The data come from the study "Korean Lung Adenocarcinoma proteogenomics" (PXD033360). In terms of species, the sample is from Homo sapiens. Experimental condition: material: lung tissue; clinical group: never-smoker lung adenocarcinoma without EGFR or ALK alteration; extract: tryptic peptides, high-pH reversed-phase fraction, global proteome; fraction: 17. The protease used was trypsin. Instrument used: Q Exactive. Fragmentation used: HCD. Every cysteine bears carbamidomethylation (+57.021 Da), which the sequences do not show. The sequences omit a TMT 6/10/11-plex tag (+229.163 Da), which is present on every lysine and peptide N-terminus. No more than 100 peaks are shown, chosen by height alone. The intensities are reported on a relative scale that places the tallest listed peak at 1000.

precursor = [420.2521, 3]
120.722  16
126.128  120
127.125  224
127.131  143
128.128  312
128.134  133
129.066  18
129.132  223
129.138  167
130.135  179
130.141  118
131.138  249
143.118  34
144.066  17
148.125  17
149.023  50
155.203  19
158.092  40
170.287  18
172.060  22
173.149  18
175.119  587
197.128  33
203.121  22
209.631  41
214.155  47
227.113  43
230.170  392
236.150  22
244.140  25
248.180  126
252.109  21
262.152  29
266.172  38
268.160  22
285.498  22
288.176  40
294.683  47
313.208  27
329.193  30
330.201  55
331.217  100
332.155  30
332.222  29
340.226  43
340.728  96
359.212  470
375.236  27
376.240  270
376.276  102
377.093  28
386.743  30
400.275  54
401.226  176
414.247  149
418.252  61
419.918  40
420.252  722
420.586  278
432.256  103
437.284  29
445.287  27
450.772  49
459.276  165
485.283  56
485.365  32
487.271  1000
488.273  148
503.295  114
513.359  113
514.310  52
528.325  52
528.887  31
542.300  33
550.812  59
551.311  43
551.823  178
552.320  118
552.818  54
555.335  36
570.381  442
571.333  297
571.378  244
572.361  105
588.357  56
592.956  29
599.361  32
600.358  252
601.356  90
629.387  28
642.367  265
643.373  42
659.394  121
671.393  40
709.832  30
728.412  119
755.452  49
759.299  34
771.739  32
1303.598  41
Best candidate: EQIAGLSRR [99%]
Formula: C50[13C]4H96N17[15N]O16
Calculated monoisotopic mass: 1257.7356 Da
Bonds covered: 8 of 8
Source protein: Dystroglycan 1 (DAG1, Q14118)
Protein positions: 672-680
Precursor neutral mass: 1257.734 Da
Stretches of unproven order: none
Assigned peaks:
mz,ion
126.128,tag reporter
127.125,tag reporter
127.131,tag reporter
128.128,tag reporter
128.134,tag reporter
129.066,int. AG
129.132,tag reporter
129.138,tag reporter
130.135,tag reporter
130.141,tag reporter
131.138,tag reporter
158.092,y1-NH3
175.119,y1
209.631,y3++
230.170,tag ion
244.140,int. SR
266.172,y4++
294.683,y5++
313.208,y2-H2O
330.201,y6++
331.217,y2
332.222,y2 M+1
359.212,b1
386.743,y7++
401.226,y3-NH3
414.247,precursor-H2O+++
418.252,y3
420.252,precursor+++
420.586,precursor+++ M+1
450.772,y8++
459.276,a2
487.271,b2
488.273,b2 M+1
514.310,y4-NH3
571.333,y5-NH3
572.361,a3
588.357,y5
600.358,b3
601.356,b3 M+1
642.367,y6-NH3
643.373,y6-NH3 M+1
659.394,y6
671.393,b4
728.412,b5
755.452,y7-NH3